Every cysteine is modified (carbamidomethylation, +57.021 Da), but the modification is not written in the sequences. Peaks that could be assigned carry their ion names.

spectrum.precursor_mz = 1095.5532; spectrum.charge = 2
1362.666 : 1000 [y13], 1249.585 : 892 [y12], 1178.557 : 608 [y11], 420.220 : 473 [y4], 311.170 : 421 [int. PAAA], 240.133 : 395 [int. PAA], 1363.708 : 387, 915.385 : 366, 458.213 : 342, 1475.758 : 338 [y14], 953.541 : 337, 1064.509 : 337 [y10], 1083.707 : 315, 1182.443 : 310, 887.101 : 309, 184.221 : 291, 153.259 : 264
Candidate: AVPAAAM(+15.99)SILANSGQICVASSR (90%)
Mods: oxidation on M7 | Molecular formula: C90H156N28O31S2 | Calculated monoisotopic mass: 2189.0933 Da | Backbone bonds with an ion: 6 of 21 | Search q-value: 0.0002 | From protein: aldehyde dehydrogenase (NAD(+)) (ASPBRDRAFT_33923, A0A1L9U790) | Observed mass: 2189.092 Da | Order not shown by the fragments: A1-S8, S13-V18, A19-R22

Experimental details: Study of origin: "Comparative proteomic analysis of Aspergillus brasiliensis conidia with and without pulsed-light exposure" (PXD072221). The analysed material came from Aspergillus brasiliensis CBS 101740. Sample details: strain: CBS 101740; material: conidia; treatment: pulsed light; dose: 1.24 J/cm2. Enzymatic digestion was performed using trypsin. Data were collected on Q Exactive HF.